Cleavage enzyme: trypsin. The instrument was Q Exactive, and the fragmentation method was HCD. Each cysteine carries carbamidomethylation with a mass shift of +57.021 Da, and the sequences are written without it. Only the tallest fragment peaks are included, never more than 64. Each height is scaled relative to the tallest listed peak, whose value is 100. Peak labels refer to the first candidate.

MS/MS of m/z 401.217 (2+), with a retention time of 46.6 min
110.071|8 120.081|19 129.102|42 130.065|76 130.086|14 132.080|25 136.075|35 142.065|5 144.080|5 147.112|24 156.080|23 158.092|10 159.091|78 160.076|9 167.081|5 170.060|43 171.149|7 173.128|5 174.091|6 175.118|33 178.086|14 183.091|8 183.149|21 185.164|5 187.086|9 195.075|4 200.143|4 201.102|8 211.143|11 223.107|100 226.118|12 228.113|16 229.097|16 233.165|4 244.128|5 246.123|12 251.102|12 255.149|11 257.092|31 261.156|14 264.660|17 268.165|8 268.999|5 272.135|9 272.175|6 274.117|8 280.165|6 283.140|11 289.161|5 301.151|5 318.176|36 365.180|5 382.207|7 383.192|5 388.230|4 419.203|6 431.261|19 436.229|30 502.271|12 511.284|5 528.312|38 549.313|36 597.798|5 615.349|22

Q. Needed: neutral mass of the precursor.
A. Multiplying (m/z − 1.00728) by 2 gives a neutral mass of 800.419 Da.

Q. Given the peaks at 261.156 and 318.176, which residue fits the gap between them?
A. The residue mass of glycine (G) is 57.021, which matches the gap of 57.020.

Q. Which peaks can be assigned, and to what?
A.
129.102  y1-H2O+
130.086  y1-NH3+
147.112  y1+
159.091  imm(W)
244.128  y2-NH3+
246.123  a2+
261.156  y2+
264.660  y5++
268.165  internal-PLG
274.117  b2+
301.151  y3-NH3+
318.176  y3+
382.207  internal-PLGN
431.261  y4+
511.284  y5-NH3+
528.312  y5+
615.349  y6+

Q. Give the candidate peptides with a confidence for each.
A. WSPLGNK (secure, 99%)

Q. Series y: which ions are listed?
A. y1, y2, y3, y4, y5 and y6.